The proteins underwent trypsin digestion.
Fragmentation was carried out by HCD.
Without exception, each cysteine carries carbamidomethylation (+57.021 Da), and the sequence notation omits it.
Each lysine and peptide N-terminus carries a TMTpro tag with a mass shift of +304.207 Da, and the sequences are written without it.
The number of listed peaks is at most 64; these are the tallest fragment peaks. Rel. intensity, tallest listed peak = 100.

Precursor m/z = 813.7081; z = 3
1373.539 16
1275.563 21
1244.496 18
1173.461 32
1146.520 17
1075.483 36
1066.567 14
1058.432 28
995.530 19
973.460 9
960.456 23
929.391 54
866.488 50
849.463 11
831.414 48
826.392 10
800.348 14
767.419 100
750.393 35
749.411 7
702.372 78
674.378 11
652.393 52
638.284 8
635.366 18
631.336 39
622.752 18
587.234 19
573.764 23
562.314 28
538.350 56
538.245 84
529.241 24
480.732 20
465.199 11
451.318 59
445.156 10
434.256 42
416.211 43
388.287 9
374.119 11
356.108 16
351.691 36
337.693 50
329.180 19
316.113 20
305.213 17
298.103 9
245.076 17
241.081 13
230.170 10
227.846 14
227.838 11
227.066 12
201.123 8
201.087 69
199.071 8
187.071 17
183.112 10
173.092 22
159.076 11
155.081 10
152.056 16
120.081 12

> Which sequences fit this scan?
EQS(ph)AEEDAEAEVDNSK, probability 99%

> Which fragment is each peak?
159.08 [DA-CO internal]; 173.09 [AE-CO internal]; 187.07 [DA internal]; 201.09 [AE internal]; 227.07 [ED-H2O internal]; 245.08 [ED internal]; 298.10 [EDA-H2O internal]; 305.21 [whole tag]; 316.11 [EDA internal]; 356.11 [EED-H2O internal]; 374.12 [EED internal]; 434.26 [b1+]; 445.16 [AEED internal]; 451.32 [y1+]; 538.35 [y2+]; 562.31 [b2+]; 631.34 [b3-H3PO4+]; 635.37 [y3-NH3+]; 652.39 [y3+]; 702.37 [b4-H3PO4+]; 749.41 [y4-H2O+]; 750.39 [y4-NH3+]; 767.42 [y4+]; 800.35 [b4+]; 831.41 [b5-H3PO4+]; 849.46 [y5-NH3+]; 866.49 [y5+]; 929.39 [b5+]; 960.46 [b6-H3PO4+]; 995.53 [y6+]; 1058.43 [b6+]; 1066.57 [y7+]; 1075.48 [b7-H3PO4+]; 1146.52 [b8-H3PO4+]; 1173.46 [b7+]; 1244.50 [b8+]; 1275.56 [b9-H3PO4+]; 1373.54 [b9+]

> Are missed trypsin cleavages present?
None.

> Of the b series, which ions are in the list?
b1, b2, b4, b5, b6, b7, b8 and b9.

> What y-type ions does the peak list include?
y1, y2, y3, y4, y5, y6 and y7.